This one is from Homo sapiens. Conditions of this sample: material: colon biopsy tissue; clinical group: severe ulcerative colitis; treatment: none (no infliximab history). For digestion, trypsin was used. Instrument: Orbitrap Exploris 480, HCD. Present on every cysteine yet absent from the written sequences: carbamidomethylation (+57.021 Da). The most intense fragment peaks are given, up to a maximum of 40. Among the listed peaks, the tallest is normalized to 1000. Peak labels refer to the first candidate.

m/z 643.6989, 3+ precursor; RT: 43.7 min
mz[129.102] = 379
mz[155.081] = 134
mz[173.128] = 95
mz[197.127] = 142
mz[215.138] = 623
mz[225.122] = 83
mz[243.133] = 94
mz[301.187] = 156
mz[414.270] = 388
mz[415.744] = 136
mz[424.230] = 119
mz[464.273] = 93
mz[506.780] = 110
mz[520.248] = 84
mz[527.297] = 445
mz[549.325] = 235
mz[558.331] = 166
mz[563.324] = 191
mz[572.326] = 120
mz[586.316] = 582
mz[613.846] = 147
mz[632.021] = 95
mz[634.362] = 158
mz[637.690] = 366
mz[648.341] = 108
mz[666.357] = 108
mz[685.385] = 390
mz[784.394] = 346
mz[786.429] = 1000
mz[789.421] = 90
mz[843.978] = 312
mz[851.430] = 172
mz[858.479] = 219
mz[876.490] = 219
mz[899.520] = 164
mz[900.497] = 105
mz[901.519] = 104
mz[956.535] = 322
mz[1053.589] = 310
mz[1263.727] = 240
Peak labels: 301.187: y_3, 414.270: y_4, 586.316: y_6, 685.385: y_7, 786.429: y_8, 899.520: y_9, 956.535: y_10, 1053.589: y_11, 527.297: y_11 2+, 1263.727: y_13, 843.978: y_17 2+, 243.133: b_2, 666.357: b_6, 876.490: b_8, 572.326: b_11 2+, 129.102: y_1-H2O, 225.122: b_2-H2O, 520.248: b_5-H2O, 648.341: b_6-H2O, 858.479: b_8-H2O, 506.780: b_10-H2O 2+, 563.324: b_11-H2O 2+, 613.846: b_12-H2O 2+, 215.138: a_2, 637.690: precursor-H2O 3+, 155.081: internal PG, 424.230: internal GTHK
Ranked matches:
1. EIGTHKPLPGITVGDIGPK, very high, 99%
Modified residues: none
Chemical formula: C87H145N23O26
Error: +0.9 ppm
Matched intensity: 79%
Bonds covered: 10 of 18
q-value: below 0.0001
From protein: Peroxisomal acyl-coenzyme A oxidase 1 (ACOX1, Q15067)
Location: 211-229
Measured neutral mass: 1928.075 Da